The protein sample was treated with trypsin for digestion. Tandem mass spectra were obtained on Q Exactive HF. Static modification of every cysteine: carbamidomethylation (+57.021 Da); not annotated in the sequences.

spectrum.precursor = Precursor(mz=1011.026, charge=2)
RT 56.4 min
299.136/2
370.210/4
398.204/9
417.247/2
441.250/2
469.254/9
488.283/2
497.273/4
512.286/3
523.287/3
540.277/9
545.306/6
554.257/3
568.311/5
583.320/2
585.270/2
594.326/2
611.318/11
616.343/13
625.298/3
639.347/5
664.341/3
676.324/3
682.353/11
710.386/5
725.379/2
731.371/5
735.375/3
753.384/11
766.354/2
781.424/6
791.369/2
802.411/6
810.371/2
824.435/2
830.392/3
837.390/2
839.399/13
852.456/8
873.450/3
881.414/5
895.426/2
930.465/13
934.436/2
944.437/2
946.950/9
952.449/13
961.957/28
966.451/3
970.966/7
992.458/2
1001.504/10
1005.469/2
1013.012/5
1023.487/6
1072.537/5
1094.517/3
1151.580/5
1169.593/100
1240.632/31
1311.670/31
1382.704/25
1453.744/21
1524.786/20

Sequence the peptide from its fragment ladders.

Neutral mass 2020.037 Da (precursor m/z 1011.026, 2+).

y ions in order from the C-terminus, measured from water plus a proton (19.018):
y 417.247: +398.229 = an open gap
y 488.283: +71.036 = A
y 545.306: +57.023 = G
y 616.343: +71.037 = A
y 731.371: +115.028 = D
y 802.411: +71.040 = A
y 873.450: +71.039 = A
y 930.465: +57.015 = G
y 1001.504: +71.039 = A
y 1072.537: +71.033 = A
y 1169.593: +97.056 = P
y 1240.632: +71.039 = A
y 1311.670: +71.038 = A
y 1382.704: +71.034 = A
y 1453.744: +71.040 = A
y 1524.786: +71.042 = A
Remaining mass between the last y ion and MH+: 496.26 = an open gap

b ladder from the N-terminus, baseline proton = 1.007:
b 398.204: +397.197 = an open gap
b 497.273: +99.069 = V
b 568.311: +71.038 = A
b 639.347: +71.036 = A
b 710.386: +71.039 = A
b 781.424: +71.038 = A
b 852.456: +71.032 = A

What the steps support is [397.197]VAAAAAPAAGAADAGA[398.229]; they leave the rest open.

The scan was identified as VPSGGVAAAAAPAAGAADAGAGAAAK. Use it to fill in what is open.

VPSGG weighs 397.196, for the gap of 397.197.
GAAAK weighs 398.228, for the gap of 398.229.
Its calculated mass is 2020.034 Da, and the precursor gives 2020.037.

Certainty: almost certain, 99%
Fragment annotation:
299.136 → int PSGG
370.210 → a5
398.204 → b5
417.247 → y5
488.283 → y6
497.273 → b6
545.306 → y7
568.311 → b7
616.343 → y8
639.347 → b8
710.386 → b9
731.371 → y9
781.424 → b10
802.411 → y10
852.456 → b11
873.450 → y11
930.465 → y12
1001.504 → y13
1072.537 → y14
1151.580 → y15-H2O
1169.593 → y15
1240.632 → y16
1311.670 → y17
1382.704 → y18
1453.744 → y19
1524.786 → y20